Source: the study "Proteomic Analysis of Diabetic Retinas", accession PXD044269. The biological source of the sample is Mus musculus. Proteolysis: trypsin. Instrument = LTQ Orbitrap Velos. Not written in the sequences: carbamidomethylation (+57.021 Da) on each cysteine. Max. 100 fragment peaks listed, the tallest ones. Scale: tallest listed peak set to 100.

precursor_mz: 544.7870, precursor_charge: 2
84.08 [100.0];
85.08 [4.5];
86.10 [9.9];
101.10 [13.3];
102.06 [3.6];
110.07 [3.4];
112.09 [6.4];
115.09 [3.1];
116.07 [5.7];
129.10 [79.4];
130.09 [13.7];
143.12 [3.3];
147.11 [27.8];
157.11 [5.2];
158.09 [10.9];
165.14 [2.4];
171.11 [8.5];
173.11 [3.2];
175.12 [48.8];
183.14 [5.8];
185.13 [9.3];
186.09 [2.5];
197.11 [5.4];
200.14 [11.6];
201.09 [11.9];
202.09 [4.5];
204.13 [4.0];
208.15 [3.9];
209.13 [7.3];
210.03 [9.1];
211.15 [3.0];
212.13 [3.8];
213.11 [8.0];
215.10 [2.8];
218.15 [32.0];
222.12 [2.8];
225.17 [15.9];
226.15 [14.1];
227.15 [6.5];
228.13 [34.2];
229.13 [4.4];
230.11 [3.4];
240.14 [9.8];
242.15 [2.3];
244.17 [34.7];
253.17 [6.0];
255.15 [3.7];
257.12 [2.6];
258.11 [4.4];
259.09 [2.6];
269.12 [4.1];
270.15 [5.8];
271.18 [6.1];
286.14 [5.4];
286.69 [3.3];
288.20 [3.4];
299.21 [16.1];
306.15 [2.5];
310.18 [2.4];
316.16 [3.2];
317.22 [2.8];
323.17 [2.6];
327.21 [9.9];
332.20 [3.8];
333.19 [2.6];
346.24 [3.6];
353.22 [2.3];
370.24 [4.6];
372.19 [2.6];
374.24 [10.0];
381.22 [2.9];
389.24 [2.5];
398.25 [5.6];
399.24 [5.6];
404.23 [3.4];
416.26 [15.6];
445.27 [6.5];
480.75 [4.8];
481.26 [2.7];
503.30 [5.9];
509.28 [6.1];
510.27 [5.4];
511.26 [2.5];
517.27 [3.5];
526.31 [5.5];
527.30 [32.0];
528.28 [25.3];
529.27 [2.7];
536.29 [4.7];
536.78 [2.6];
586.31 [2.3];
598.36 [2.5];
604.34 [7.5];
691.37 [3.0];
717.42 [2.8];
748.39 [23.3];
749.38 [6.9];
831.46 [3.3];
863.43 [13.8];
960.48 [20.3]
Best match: KPDGSTVTQR, 0.99
Calculated mass: 1087.5622 Da
Intensity explained: 30%
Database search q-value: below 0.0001
Organism: Mus musculus
Labelled peaks:
| m/z | ion |
|---|---|
| 84.08 | imm K-NH3 |
| 85.08 | imm K-NH3 iso1 |
| 112.09 | imm R-NH3 |
| 158.09 | y1-NH3 |
| 175.12 | y1 |
| 208.15 | b2-H2O |
| 209.13 | b2-NH3 |
| 226.15 | b2 |
| 323.17 | b3-H2O |
| 404.23 | y3 |
| 480.75 | y9^2 |
| 503.30 | y4 |
| 536.29 | precursor-NH3^2 |
| 604.34 | y5 |
| 691.37 | y6 |
| 748.39 | y7 |
| 863.43 | y8 |
| 960.48 | y9 |